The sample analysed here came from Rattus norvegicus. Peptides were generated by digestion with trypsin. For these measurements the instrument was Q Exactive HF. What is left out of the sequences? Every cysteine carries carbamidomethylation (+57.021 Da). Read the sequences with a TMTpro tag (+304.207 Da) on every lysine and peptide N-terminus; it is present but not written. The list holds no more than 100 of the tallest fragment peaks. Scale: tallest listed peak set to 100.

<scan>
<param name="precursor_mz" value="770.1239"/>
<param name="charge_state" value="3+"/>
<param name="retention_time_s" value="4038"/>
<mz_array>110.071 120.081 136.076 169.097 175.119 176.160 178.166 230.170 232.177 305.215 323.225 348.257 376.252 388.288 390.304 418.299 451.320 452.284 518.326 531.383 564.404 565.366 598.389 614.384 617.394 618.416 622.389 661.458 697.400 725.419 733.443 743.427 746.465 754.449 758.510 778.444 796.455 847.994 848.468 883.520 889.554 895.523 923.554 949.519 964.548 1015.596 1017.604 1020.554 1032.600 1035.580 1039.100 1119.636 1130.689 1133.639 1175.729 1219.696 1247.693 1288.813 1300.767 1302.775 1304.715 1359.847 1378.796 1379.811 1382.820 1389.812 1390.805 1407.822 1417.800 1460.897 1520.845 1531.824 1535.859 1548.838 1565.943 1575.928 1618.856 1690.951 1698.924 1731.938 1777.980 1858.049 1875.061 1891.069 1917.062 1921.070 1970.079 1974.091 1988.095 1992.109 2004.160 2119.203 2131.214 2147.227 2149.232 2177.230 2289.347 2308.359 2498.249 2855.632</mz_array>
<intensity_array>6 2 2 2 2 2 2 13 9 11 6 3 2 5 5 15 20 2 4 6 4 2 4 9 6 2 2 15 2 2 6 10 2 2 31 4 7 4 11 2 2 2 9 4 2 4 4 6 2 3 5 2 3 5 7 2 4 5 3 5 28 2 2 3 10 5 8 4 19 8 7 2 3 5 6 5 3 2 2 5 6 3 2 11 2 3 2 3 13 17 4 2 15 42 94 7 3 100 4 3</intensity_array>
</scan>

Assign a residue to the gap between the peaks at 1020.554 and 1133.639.
The spacing of 113.085 matches leucine or isoleucine (L/I), whose residue mass is 113.084.

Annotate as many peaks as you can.
y1 +K at 451.320, y2 +Y at 614.384, y3 +E at 743.427, y4 +K at 1175.729, y5 +L at 1288.813, y6 +A at 1359.847, y7 +T at 1460.897, y8 +D at 1575.928, y9 +D at 1690.951, y10 +S at 1777.980, y11 +L at 1891.069, b1 +I at 418.299, b2 +L at 531.383, b3 +S at 618.416, b4 +D at 733.443, b5 +D at 848.468, b6 +T at 949.519, b7 +A at 1020.554, b8 +L at 1133.639, b9 +K at 1565.943, b10(2+) +E at 847.994, b11 +Y at 1858.049, y3-18 at 725.419, a1 at 390.304, precursor at 2308.359, Y immonium at 136.076, intact tag at 305.215

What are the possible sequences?
ILSDDTALKEYK (99%)